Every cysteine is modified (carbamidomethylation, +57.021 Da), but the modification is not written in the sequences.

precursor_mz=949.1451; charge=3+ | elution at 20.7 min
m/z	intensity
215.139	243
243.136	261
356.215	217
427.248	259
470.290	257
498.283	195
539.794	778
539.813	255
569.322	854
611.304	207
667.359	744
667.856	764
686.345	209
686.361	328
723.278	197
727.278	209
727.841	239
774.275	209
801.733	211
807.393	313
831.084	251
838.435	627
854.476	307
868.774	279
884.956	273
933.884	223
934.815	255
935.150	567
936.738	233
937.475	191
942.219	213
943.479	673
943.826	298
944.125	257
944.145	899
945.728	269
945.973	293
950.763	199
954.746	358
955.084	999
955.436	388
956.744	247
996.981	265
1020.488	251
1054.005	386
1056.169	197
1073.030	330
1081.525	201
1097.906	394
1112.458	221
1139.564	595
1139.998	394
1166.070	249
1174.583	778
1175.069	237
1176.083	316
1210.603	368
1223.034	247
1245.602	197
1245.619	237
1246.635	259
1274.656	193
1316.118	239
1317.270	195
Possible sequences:
1. LEIAAAK(carb)NTNNNQSPSAPPAKPPSTQR - 35%
Observed mass: 2844.413 Da
Explained peaks: 539.794: y10++ | 667.359: y13++ +PSA | 945.973: y18++ | 1174.583: y22++ | 1245.619: y24++ +AA | 243.136: b2 +LE | 356.215: b3 +I | 427.248: b4 +A | 498.283: b5 +A | 569.322: b6 +A | 854.476: b8 +K(carb)N | 937.475: y18-NH3++ | 1166.070: y22-NH3++ | 215.139: a2 | 470.290: a5 | 943.479: parent-NH3+++ | 667.856: y13++ 13C

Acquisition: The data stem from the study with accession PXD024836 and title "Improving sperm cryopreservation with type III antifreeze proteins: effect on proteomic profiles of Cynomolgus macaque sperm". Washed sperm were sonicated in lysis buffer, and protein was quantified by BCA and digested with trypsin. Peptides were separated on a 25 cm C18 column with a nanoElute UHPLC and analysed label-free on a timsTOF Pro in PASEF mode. Recorded for this sample: organism: Macaca fascicularis; material: sperm. Enzyme: trypsin. MS used: timsTOF Pro.